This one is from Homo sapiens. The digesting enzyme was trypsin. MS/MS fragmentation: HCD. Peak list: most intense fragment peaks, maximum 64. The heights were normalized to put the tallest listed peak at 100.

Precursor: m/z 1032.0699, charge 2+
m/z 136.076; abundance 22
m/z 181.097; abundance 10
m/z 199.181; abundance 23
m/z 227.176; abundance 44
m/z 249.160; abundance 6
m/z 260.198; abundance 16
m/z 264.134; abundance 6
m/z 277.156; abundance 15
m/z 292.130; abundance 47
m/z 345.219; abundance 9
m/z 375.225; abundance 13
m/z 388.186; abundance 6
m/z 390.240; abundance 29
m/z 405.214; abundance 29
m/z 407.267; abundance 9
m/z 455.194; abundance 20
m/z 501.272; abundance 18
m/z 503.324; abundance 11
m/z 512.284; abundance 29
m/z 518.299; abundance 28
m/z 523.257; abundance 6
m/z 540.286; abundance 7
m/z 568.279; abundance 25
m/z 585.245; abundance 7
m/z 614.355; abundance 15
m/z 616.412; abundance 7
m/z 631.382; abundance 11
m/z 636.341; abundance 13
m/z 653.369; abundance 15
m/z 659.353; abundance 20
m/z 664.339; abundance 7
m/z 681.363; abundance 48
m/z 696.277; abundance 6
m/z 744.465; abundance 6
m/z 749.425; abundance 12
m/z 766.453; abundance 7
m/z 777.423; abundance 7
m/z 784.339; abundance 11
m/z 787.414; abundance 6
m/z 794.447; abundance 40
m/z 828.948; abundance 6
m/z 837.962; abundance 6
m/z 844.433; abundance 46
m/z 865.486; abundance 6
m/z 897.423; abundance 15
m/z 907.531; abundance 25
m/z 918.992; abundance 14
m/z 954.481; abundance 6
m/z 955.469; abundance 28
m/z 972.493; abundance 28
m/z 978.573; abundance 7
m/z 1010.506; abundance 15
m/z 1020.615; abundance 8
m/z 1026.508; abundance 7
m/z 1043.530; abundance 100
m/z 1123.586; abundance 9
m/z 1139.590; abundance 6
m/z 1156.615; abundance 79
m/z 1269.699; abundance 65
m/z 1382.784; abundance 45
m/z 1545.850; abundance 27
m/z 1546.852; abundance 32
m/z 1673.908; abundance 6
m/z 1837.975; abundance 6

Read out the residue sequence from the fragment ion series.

Precursor record: m/z 1032.0699 | charge 2+ | neutral mass 2062.125 Da.

From the C-terminus, the y series, with water plus one proton (19.018) as its origin:
y2 260.198: +241.180 = maybe K + L/I; order not shown
y3 375.225: +115.027 = D
y4 512.284: +137.059 = H
y5 659.353: +147.069 = F
y6 787.414: +128.061 = Q
y7 844.433: +57.019 = G
y8 972.493: +128.060 = Q
y9 1043.530: +71.037 = A
y10 1156.615: +113.085 = L/I
y11 1269.699: +113.084 = L/I
y12 1382.784: +113.085 = L/I
y13 1545.850: +163.066 = Y
y14 1673.908: +128.058 = Q
Difference between MH+ and the last y ion: 389.22 = a gap (residues unknown)

b ladder (N-terminus first), start = proton (1.007):
b2 227.176: +226.169 = perhaps L/I + L/I
b3 390.240: +163.064 = Y
b4 518.299: +128.059 = Q
b5 681.363: +163.064 = Y
b6 794.447: +113.084 = L/I
b7 907.531: +113.084 = L/I
b8 1020.615: +113.084 = L/I

That gives <226.169>YQYLLLAQGQFHD<241.180>; these steps do not settle the rest. I and L are not distinguished.

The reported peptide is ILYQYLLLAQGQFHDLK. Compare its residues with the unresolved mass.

226.169: IL, 226.168 by calculation
241.180: LK, 241.179 by calculation
The whole peptide comes to 2062.125 Da, against 2062.125 measured.

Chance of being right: 0.99
Annotation: 1043.530 [y9], 1156.615 [y10], 1269.699 [y11], 681.363 [b5], 292.130 [internal YQ], 844.433 [y7], 1382.784 [y12], 227.176 [b2], 794.447 [b6], 1546.852 [y13+i], 390.240 [b3], 405.214 [internal LYQ], 512.284 [y4], 518.299 [b4], 972.493 [y8], 955.469 [y8-17], 1545.850 [y13], 568.279 [internal LYQY], 907.531 [b7], 199.181 [a2], 136.076 [immonium Y], 659.353 [y5], 455.194 [internal YQY], 501.272 [b4-17], 260.198 [y2], 653.369 [a5], 277.156 [internal LY], 918.992 [y15^2], 375.225 [y3], 503.324 [internal YLLL], 1020.615 [b8], 664.339 [b5-17], 766.453 [a6], 1026.508 [y9-17], 777.423 [b6-17], 828.948 [y14-17^2], 1673.908 [y14], 787.414 [y6], 1139.590 [y10-17], 249.160 [internal LY-28], 264.134 [internal YQ-28], 954.481 [y8-18]